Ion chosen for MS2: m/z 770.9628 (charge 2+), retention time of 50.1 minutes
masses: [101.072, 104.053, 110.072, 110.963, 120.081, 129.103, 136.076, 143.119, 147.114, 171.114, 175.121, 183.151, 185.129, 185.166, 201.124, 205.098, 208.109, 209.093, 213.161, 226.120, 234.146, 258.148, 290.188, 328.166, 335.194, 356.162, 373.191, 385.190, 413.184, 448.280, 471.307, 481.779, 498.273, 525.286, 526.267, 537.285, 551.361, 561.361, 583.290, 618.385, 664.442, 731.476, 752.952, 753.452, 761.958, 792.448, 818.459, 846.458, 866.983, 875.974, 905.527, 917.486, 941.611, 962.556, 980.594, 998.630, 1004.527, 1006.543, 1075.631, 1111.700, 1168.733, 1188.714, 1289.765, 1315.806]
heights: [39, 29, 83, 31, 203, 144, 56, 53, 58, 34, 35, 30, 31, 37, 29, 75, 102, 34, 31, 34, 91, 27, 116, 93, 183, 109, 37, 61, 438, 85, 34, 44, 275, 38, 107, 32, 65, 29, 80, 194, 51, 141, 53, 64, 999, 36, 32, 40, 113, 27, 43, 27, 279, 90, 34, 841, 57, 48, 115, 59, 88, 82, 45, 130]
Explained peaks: 147.114 (y1 +K), 234.146 (y2 +S), 335.194 (y3 +T), 448.280 (y4 +I), 561.361 (y5 +L), 618.385 (y6 +G), 731.476 (y7 +I), 941.611 (y9 +PI), 471.307 (y9^2), 998.630 (y10 +G), 1168.733 (y12 +GI), 1315.806 (y13 +F), 226.120 (b2 +QP), 373.191 (b3 +F), 129.103 (y1-18), 208.109 (b2-18), 209.093 (b2-17), 356.162 (b3-17), 413.184 (b4-17), 525.286 (b5-18), 526.267 (b5-17), 583.290 (b6-17), 792.448 (b8-18), 905.527 (b9-18), 962.556 (b10-18), 1075.631 (b11-18), 1188.714 (b12-18), 1289.765 (b13-18), 101.072 (a1), 761.958 (parent-18^2), 143.119 (internal GI-28), 171.114 (internal GI), 205.098 (internal FG), 120.081 (imm(F))
Sequence: QPFGIGPIIGLITSK 99%
PTMs: none | Formula: C73H121N17O19 | Residues whose order the peaks leave open: Q1-P2, G4-I5, P7-I8

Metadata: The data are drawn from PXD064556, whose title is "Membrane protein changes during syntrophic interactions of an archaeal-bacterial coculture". Species listed for the study: Nitratidesulfovibrio vulgaris str. Hildenborough and Methanococcus maripaludis S2. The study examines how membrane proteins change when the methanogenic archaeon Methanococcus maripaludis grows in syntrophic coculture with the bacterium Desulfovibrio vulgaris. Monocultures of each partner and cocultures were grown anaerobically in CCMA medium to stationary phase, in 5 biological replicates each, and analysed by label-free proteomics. Digestion: trypsin. Instrument and fragmentation method: Orbitrap Exploris 480, HCD.